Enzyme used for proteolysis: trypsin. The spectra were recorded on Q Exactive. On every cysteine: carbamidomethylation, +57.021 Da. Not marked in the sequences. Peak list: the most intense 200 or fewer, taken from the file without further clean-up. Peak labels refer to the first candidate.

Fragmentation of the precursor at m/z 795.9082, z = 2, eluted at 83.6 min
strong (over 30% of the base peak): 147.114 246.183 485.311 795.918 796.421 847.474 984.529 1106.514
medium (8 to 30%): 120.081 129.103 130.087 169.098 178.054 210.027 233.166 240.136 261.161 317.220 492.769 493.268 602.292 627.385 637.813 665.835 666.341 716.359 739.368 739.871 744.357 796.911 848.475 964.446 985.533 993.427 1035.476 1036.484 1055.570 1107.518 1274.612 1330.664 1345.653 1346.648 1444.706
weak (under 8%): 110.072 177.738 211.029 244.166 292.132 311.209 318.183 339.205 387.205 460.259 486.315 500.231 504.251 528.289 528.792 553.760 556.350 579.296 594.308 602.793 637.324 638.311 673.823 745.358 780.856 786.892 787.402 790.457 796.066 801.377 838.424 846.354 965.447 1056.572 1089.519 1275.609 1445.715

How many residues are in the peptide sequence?
The peptide has 16 residues.

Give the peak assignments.
147.114 y1, 246.183 y2, 317.220 y3, 485.311 y5, 556.350 y6, 627.385 y7, 790.457 y8, 847.474 y9, 984.529 y10, 492.769 y10 2+, 1055.570 y11, 528.289 y11 2+, 637.324 y13 2+, 1330.664 y14, 665.835 y14 2+, 739.368 y15 2+, 261.161 b2, 318.183 b3, 744.357 b7, 801.377 b8, 964.446 b9, 1035.476 b10, 1106.514 b11, 553.760 b11 2+, 602.292 b12 2+, 1274.612 b13, 637.813 b13 2+, 1345.653 b14, 1444.706 b15, 129.103 y1-H2O, 130.087 y1-NH3, 387.205 b4-H2O, 233.166 a2, 716.359 a7, 787.402 prec-NH3 2+, 795.918 prec 2+, 169.098 int(AP), 240.136 int(AAP), 292.132 int(FGS), 339.205 int(PAAV), 110.072 immonium H, 120.081 immonium F, 486.315 y5 M+1, 493.268 y10 2+ M+1, 528.792 y11 2+ M+1, 602.793 b12 2+ M+1, 638.311 b13 2+ M+1, 666.341 y14 2+ M+1, 739.871 y15 2+ M+1, 745.358 b7 M+1, 796.421 prec 2+ M+1, 848.475 y9 M+1, 965.447 b9 M+1, 985.533 y10 M+1, 1036.484 b10 M+1, 1056.572 y11 M+1, 1107.518 b11 M+1, 1275.609 b13 M+1, 1346.648 b14 M+1, 1445.715 b15 M+1

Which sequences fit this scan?
#1 LFGSMAHGYAAPAAVK | very high

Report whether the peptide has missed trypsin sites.
Zero.

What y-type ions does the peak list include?
y1, y2, y3, y5, y6, y7, y8, y9, y10, y11, y13, y14 and y15.

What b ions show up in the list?
b2, b3, b7, b8, b9, b10, b11, b12, b13, b14 and b15.